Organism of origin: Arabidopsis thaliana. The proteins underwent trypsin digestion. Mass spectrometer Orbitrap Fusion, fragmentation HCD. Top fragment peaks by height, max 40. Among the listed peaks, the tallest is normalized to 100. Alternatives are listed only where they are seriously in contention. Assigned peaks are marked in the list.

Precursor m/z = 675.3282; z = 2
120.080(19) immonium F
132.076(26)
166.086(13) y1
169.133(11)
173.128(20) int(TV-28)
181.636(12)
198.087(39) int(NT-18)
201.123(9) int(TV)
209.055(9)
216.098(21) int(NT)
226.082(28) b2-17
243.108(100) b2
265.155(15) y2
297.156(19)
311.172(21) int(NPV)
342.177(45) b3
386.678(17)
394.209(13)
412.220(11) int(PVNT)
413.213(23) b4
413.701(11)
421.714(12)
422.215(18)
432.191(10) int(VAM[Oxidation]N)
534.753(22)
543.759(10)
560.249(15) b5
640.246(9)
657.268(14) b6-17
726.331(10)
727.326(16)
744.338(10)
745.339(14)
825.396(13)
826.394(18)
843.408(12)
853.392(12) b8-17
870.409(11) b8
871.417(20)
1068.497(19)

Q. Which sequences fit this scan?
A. NQVAM[Oxidation]NPVNTVF
Certainty: 0.99

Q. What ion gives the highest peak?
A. m/z 243.108 is labelled b2, which refers to the first 2 residues (NQ), charge 1+.

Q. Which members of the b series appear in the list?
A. b2, b3, b4, b5 and b8.